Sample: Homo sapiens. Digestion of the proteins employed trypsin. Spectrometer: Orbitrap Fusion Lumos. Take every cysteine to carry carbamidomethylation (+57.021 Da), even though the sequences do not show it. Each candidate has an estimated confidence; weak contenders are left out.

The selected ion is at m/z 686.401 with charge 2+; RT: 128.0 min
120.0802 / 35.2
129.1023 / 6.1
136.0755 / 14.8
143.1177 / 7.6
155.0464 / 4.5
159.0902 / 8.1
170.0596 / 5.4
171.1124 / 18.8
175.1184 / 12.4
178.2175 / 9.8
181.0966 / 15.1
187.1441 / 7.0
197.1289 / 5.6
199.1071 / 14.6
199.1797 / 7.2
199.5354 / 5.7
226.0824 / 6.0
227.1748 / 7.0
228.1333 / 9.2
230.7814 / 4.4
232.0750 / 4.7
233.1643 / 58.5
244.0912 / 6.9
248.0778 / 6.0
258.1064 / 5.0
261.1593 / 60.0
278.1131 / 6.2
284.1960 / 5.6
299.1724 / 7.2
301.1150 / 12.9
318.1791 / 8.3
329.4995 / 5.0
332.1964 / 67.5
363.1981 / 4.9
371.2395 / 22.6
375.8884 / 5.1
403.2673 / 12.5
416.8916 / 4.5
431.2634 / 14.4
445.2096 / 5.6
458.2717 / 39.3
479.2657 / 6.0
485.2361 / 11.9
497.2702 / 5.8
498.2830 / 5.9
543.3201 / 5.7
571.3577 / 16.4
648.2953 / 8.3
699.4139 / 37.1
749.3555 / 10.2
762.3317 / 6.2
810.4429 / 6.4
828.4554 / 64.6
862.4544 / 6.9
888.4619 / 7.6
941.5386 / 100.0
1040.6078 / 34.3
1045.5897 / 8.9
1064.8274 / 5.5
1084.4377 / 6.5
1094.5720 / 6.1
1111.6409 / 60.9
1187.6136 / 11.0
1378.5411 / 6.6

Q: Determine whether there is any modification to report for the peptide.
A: None to report.

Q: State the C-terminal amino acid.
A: It is arginine (R).

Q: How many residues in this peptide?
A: Residue count: 12.

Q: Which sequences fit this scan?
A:
- LFAVLEQLSPVR - 0.99

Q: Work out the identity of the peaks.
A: 941.5386 (y8); 332.1964 (b3); 828.4554 (y7); 1111.6409 (y10); 261.1593 (b2); 233.1643 (a2); 458.2717 (y4); 699.4139 (y6); 120.0802 (imm F); 1040.6078 (y9); 371.2395 (y3); 171.1124 (internal-AV); 571.3577 (y5); 431.2634 (b4); 403.2673 (a4); 175.1184 (y1); 318.1791 (internal-FAV); 143.1177 (internal-AV-CO); 810.4429 (y7-H2O); 284.1960 (internal-AVL); 197.1289 (internal-PV); 258.1064 (internal-EQ)